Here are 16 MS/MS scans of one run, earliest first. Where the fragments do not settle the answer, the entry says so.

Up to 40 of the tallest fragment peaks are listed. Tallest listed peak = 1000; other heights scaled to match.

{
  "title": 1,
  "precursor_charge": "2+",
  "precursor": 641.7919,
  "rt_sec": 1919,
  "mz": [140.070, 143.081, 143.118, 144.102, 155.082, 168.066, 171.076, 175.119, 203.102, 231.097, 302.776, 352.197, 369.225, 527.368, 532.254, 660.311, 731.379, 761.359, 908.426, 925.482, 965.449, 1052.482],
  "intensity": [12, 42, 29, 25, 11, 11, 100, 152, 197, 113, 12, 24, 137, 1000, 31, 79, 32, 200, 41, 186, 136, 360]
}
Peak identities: y1 at 175.119 | y3 at 369.225 | y4 at 532.254 | y5 at 660.311 | y6 at 761.359 | y7 at 908.426 | y8 at 965.449 | y9 at 1052.482 | b2 at 231.097 | y3-NH3 at 352.197 | a2 at 203.102
First choice: TESGFTQM(diox)PPR - probable
Molecular formula: C53H83N15O20S
Mass error: +2.6 ppm
Matched intensity: 50%

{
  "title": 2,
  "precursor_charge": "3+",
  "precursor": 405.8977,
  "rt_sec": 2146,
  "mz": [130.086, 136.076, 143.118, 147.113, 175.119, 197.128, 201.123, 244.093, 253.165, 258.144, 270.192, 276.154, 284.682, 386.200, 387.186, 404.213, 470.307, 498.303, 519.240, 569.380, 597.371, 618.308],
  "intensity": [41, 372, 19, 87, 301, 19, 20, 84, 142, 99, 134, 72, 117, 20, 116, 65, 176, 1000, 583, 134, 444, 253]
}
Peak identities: y1 at 147.113 | y2 at 276.154 | y3 at 404.213 | y4 at 519.240 | y5 at 618.308 | b2 at 270.192 | b4 at 498.303 | b5 at 597.371 | y1-NH3 at 130.086 | y2-H2O at 258.144 | y3-H2O at 386.200 | y3-NH3 at 387.186 | b2-NH3 at 253.165 | a4 at 470.307 | a5 at 569.380 | int DQ at 244.093
First choice: LRVEVVDQEK isolated at M+1 - secure
Molecular formula: C52H91N15O18
Matched intensity: 80%

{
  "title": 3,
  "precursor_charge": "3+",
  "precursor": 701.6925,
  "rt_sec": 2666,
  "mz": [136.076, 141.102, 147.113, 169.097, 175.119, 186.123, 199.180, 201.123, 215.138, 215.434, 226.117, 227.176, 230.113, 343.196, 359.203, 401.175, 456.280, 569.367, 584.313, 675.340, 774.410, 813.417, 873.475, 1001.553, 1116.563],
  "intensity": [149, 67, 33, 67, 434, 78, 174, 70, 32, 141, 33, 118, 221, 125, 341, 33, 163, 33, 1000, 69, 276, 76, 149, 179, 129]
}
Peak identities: y1 at 175.119 | y3 at 359.203 | y5 at 584.313 | y7 at 813.417 | b2 at 227.176 | b4 at 456.280 | b5 at 569.367 | a2 at 199.180 | int PA-CO at 141.102 | int PA at 169.097 | int LT at 215.138 | int QP at 226.117 | int TQ at 230.113 | int LTQ at 343.196
First choice: ILTQLPASSGSSM(ox)TQPQPSR isolated at M+1 - probable
Molecular formula: C87H148N26O32S
Matched intensity: 69%

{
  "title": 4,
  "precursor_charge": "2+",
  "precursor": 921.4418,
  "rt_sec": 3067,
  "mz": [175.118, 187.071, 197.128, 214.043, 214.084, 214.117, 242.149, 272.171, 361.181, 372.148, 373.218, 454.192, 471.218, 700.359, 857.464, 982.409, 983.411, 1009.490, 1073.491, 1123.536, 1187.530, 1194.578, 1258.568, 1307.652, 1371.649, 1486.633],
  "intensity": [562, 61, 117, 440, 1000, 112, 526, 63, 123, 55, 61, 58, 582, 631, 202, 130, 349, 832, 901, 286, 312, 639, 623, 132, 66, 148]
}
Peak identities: y1 at 175.118 | y3 at 361.181 | y6 at 700.359 | y9 at 1073.491 | y10 at 1187.530 | y11 at 1258.568 | y12 at 1371.649 | b2 at 187.071 | b5 at 471.218 | y9-CH4SO at 1009.490 | y10-CH4SO at 1123.536 | y12-CH4SO at 1307.652 | b5-NH3 at 454.192 | int VN at 214.117
First choice: DAVNAIANPQ(deam)M(ox)PEIGER - probable
Molecular formula: C76H124N22O29S
Mass error: +3.5 ppm
Matched intensity: 59%

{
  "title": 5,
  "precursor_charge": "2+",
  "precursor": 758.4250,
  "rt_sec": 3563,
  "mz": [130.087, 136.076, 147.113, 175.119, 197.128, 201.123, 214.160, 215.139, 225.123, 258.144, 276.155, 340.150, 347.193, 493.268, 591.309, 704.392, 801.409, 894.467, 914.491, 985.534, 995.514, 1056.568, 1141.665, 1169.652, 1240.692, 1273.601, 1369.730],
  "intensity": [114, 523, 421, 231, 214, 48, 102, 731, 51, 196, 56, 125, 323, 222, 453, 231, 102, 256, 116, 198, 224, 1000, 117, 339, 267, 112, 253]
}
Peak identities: y1 at 147.113 | y2 at 276.155 | y3 at 347.193 | b7 at 801.409 | b8 at 914.491 | b9 at 985.534 | b9^2+ at 493.268 | b10 at 1056.568 | b11 at 1169.652 | b12 at 1240.692 | b13 at 1369.730 | y1-NH3 at 130.087 | y2-H2O at 258.144
First choice: SVN(deam)RTELIAAIAEK - probable
Molecular formula: C65H114N18O23
Mass error: +3.3 ppm
Matched intensity: 51%

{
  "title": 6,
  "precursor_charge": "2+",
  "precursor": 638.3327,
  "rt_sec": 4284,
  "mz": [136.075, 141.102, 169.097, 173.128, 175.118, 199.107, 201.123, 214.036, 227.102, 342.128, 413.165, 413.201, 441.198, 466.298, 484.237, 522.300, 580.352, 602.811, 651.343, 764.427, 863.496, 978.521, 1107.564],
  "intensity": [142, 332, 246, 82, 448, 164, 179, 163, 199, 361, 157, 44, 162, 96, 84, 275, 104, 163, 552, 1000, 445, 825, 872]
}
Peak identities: y1 at 175.118 | y4 at 522.300 | y5 at 651.343 | y6 at 764.427 | y7 at 863.496 | y8 at 978.521 | y9 at 1107.564 | y10^2+ at 602.811 | b2 at 169.097 | b4 at 413.165 | a2 at 141.102 | int VT-CO at 173.128 | int PE-CO at 199.107 | int VT at 201.123 | int PE at 227.102 | int PED at 342.128 | int PEDV at 441.198
First choice: APEDVIEFVTR - secure
Molecular formula: C57H90N14O19
Mass error: +0.1 ppm
Matched intensity: 91%

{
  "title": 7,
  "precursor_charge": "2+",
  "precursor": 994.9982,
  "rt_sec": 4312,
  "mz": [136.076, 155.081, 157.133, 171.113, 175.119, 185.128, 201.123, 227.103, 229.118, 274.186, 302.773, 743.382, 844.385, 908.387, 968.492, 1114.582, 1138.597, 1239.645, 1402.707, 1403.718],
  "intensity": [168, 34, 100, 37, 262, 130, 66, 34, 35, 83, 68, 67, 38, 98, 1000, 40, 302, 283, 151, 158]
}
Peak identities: y1 at 175.119 | y2 at 274.186 | y6 at 743.382 | y8 at 968.492 | y10 at 1138.597 | y11 at 1239.645 | y12 at 1402.707 | b2 at 185.128 | a2 at 157.133 | int GP at 155.081 | int GL at 171.113 | int EV-CO at 201.123 | int EV at 229.118 | Imm-Y at 136.076 | y12 13C at 1403.718
First choice: IATDNAYTGLPQGPWEVR isolated at M+1 - favoured or IATDN(deam)AYTGLPQGPWEVR - outside chance

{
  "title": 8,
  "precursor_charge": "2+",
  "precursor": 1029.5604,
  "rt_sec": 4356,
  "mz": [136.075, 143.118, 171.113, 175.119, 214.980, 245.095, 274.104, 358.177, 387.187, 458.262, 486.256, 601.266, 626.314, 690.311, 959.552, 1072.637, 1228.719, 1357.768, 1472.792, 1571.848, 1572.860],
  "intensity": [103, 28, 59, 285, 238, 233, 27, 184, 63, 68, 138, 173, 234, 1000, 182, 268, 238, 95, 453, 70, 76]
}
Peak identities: y1 at 175.119 | y8 at 959.552 | y9 at 1072.637 | y11 at 1228.719 | y12 at 1357.768 | y13 at 1472.792 | b2 at 171.113 | b5 at 486.256 | a2 at 143.118 | a5 at 458.262 | int ASD at 274.104 | int KEE at 387.187
First choice: VASDLVDEGVITKEEALLR isolated at M+1 - probable
Molecular formula: C89H153N23O32
Matched intensity: 45%

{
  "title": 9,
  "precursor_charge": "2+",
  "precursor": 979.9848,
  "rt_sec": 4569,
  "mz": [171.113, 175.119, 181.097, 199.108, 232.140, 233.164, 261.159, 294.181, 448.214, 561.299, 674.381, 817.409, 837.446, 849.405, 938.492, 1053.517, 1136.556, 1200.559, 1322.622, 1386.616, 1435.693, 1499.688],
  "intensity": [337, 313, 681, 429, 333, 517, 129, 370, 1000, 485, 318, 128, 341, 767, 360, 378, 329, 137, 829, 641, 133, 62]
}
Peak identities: y1 at 175.119 | y2 at 232.140 | y4 at 448.214 | y5 at 561.299 | y6 at 674.381 | y7 at 837.446 | y8 at 938.492 | y9 at 1053.517 | y10 at 1200.559 | y12 at 1386.616 | y13 at 1499.688 | y15^2+ at 849.405 | b2 at 261.159 | y10-CH4SO at 1136.556 | y12-CH4SO at 1322.622 | y15-CH4SO^2+ at 817.409 | a2 at 233.164 | int LG at 171.113 | int PT-H2O at 181.097 | int PT at 199.108
First choice: FLPTLGEM(ox)DTYLISEGR isolated at M+1 - secure
Molecular formula: C87H136N20O29S
Matched intensity: 94%

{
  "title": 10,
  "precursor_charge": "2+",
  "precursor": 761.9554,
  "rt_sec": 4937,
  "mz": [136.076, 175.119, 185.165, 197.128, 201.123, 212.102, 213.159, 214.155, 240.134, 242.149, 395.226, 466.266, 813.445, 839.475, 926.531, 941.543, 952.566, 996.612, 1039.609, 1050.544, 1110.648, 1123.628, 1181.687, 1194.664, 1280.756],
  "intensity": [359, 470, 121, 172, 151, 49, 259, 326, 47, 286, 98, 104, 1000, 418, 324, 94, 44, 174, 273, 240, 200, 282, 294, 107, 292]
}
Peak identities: y1 at 175.119 | y7 at 813.445 | y8 at 926.531 | y9 at 1039.609 | y10 at 1110.648 | y11 at 1181.687 | y12 at 1280.756 | b2 at 242.149 | b4-NH3 at 395.226 | b5-NH3 at 466.266 | a2 at 214.155 | int LV-CO at 185.165 | int LV at 213.159
First choice: QLVAALLPEAELVR isolated at M+1 - uncertain or QIVAALLPEAELVR isolated at M+1 - uncertain

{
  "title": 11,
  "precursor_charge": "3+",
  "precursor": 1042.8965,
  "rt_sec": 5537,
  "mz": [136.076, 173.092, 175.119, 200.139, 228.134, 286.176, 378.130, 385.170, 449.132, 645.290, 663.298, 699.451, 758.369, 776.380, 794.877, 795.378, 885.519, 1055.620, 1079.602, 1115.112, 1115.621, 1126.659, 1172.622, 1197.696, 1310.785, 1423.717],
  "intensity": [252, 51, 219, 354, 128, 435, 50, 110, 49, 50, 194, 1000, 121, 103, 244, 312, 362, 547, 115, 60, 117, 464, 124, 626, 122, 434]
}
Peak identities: y1 at 175.119 | y6 at 699.451 | y8 at 885.519 | y10 at 1055.620 | y11 at 1126.659 | y12 at 1197.696 | y13 at 1310.785 | y21^2+ at 1079.602 | y22^2+ at 1115.112 | y23^2+ at 1172.622 | b2 at 228.134 | a2 at 200.139 | int AT at 173.092 | int PTGE at 385.170 | Imm-Y at 136.076 | y22^2+ 13C at 1115.621
First choice: NLPTGEGLN(deam)AATGEYVNLLAAGIADPVKVTR isolated at M+1 - uncertain or NLPTGEGLNAATGEYVNLLAAGIADPVKVTR isolated at M+2 - uncertain

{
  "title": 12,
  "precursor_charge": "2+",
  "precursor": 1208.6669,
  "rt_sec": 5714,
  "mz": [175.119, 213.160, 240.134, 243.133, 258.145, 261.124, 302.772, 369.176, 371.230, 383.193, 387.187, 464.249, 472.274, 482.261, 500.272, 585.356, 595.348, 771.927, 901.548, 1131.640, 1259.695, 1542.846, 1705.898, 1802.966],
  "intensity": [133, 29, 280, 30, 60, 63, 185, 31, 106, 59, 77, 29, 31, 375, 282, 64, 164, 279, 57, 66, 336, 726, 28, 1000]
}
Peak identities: y1 at 175.119 | y8 at 901.548 | y10 at 1131.640 | y12 at 1259.695 | y15 at 1542.846 | y15^2+ at 771.927 | y16 at 1705.898 | y17 at 1802.966 | b3 at 258.145 | b4 at 371.230 | b5 at 500.272 | b3-H2O at 240.134 | b5-H2O at 482.261 | b6-H2O at 595.348 | a5 at 472.274 | int VI at 213.160 | int IE at 243.133 | int PY at 261.124
First choice: GTVIELPYPSVGATEQTLLTAVR isolated at M+1 - probable
Molecular formula: C108H179N27O35
Matched intensity: 90%

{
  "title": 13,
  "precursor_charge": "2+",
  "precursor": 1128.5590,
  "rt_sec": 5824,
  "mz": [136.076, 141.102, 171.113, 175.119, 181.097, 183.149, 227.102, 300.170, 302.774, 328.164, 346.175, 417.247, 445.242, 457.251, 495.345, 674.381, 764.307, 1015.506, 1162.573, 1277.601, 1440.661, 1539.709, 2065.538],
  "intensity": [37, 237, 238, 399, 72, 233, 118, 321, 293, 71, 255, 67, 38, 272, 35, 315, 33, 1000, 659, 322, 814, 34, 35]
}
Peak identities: y1 at 175.119 | y6 at 674.381 | y9 at 1015.506 | y10 at 1162.573 | y11 at 1277.601 | y12 at 1440.661 | b2 at 300.170 | int PE at 227.102 | int PTF-H2O at 328.164 | int PTF at 346.175 | int PTFV at 445.242 | Imm-Y at 136.076
First choice: LWAPTFVYDFPEDTSPLTR isolated at M+1 - probable
Molecular formula: C107H151N23O31
Matched intensity: 74%

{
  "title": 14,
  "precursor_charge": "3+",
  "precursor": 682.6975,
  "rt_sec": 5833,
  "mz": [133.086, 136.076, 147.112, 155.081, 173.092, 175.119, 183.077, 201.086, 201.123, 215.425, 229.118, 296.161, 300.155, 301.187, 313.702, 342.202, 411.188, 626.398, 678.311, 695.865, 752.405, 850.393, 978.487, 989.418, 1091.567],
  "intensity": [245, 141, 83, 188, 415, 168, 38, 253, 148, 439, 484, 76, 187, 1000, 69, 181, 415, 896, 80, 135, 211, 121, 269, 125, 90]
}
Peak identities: y1 at 147.112 | y3 at 301.187 | y8 at 850.393 | y9 at 978.487 | y10 at 1091.567 | y13^2+ at 695.865 | y14^2+ at 752.405 | b2 at 201.086 | b2-H2O at 183.077 | b3-H2O at 296.161 | b4-H2O at 411.188 | a2 at 173.092 | int PG at 155.081 | int LD-CO at 201.123 | int LD at 229.118 | int ALD at 300.155 | int LDL at 342.202 | Imm-Y at 136.076
First choice: EALDLIVEAIKEAGYEPGK isolated at M+1 - probable
Molecular formula: C92H149N21O31
Matched intensity: 69%

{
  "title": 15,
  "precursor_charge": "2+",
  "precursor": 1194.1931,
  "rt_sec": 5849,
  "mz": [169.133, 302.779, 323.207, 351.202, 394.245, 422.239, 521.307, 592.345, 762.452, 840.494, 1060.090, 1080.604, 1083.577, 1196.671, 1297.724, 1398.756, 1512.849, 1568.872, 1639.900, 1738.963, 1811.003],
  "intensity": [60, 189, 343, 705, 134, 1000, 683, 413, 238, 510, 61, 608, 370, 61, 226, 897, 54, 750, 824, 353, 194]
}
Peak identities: y8 at 840.494 | y10 at 1083.577 | y11 at 1196.671 | y12 at 1297.724 | y13 at 1398.756 | y15 at 1568.872 | y16 at 1639.900 | y17 at 1738.963 | y22^2+ at 1080.604 | int PGPV at 351.202 | int PGPVA at 422.239 | int PGPVAV at 521.307
First choice: IIPGPVAVAGITTINEPVGELLGR isolated at M+1 - probable
Molecular formula: C108H184N28O32
Matched intensity: 81%

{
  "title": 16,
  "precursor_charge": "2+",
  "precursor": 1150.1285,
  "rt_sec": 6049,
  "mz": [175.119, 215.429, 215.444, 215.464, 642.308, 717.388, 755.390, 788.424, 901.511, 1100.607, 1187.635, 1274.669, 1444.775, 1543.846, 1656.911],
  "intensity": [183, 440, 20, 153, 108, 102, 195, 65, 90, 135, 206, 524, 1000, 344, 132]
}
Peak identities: y1 at 175.119 | y7 at 717.388 | y8 at 788.424 | y9 at 901.511 | y12 at 1100.607 | y13 at 1187.635 | y14 at 1274.669 | y16 at 1444.775 | y17 at 1543.846 | y18 at 1656.911 | b7 at 642.308 | b8 at 755.390
First choice: AAAEEGLLVGISSGAALAAASELAR isolated at M+1 - probable
Molecular formula: C98H168N28O35
Matched intensity: 83%

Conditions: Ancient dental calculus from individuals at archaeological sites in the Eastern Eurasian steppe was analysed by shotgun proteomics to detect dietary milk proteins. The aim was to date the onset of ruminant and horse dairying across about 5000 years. Dental calculus demineralized, proteins extracted with a modified SP3 protocol, digested and analysed by LC-MS/MS on a Thermo Q Exactive. Digestion: trypsin. Measured on Q Exactive.